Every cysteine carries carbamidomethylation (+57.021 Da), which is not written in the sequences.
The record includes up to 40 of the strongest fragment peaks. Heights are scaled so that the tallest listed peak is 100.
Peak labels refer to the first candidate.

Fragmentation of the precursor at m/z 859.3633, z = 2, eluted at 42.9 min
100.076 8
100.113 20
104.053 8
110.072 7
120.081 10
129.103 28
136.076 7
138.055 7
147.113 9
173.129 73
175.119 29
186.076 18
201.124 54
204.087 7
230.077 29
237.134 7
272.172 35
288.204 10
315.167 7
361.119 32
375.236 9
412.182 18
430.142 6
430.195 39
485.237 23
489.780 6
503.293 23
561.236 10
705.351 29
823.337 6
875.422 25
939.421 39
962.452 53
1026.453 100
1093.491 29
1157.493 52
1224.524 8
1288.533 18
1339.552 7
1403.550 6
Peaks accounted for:
175.119: y1
375.236: y3
503.293: y4
705.351: y6
939.421: y8
1026.453: y9
1157.493: y10
1288.533: y11
1403.550: y12
201.124: b2
315.167: b3
430.195: b4
561.236: b5
875.422: y8-CH4SO
962.452: y9-CH4SO
1093.491: y10-CH4SO
412.182: b4-H2O
173.129: a2
230.077: internal-ND
361.119: internal-NDM
104.053: immonium M
Peptide: SINDMMSSM(ox)SDQTVR
Conf.: 0.99
PTMs: oxidation on M9
Precursor error: +0.2 ppm
From protein: Dedicator of cytokinesis protein 1 (DOCK1, Q14185)
Protein's organism: Homo sapiens
Neutral mass: 1716.712 Da
Order not shown by the fragments: S1-I2, S8-M9, S10-D11, T13-V14

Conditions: The sample was obtained from Homo sapiens. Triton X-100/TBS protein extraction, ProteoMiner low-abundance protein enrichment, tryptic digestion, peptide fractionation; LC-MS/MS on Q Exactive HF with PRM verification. The sample: material: kidney tissue; method: LC-MS/MS, Q Exactive HF. Cleaved with trypsin. Dissociation method: HCD.